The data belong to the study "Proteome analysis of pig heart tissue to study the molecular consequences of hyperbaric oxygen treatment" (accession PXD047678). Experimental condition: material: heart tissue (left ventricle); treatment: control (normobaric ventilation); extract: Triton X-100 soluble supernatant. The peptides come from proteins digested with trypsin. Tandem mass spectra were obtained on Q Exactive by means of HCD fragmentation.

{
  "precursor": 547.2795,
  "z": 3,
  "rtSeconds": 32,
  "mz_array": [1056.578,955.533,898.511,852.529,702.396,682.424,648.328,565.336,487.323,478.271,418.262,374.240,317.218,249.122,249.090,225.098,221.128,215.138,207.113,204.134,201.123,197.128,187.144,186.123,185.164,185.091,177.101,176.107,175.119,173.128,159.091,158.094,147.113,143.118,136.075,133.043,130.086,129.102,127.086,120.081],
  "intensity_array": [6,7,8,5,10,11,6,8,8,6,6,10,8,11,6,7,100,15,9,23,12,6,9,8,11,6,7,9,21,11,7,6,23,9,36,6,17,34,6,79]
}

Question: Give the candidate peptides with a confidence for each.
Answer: TFSTM[Oxidation]TGPVHFTIGK 0.99

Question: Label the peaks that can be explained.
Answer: 120.081 (immonium F) | 129.102 (y1-H2O) | 130.086 (y1-NH3) | 147.113 (y1) | 186.123 (y2-H2O) | 187.144 (TI-CO internal) | 197.128 (PV internal) | 201.123 (y4-NH3++) | 204.134 (y2) | 215.138 (TI internal) | 221.128 (a2) | 249.090 (TM[Oxidation] internal) | 249.122 (b2) | 317.218 (y3) | 418.262 (y4) | 478.271 (y9++) | 565.336 (y5) | 702.396 (y6) | 898.511 (y8) | 955.533 (y9) | 1056.578 (y10)

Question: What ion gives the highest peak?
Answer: Ion: a2. m/z: 221.128. Corresponds to the first 2 residues (TF), charge 1+, minus CO.

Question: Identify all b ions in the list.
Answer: b2.

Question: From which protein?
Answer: Obscurin (OBSCN, A0A8W4FKS7), residues 2738 to 2752 (not unique: other genes encoding it, 4).

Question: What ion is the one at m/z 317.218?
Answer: At m/z 317.218: y3, corresponding to the last 3 residues (IGK), charge 1+.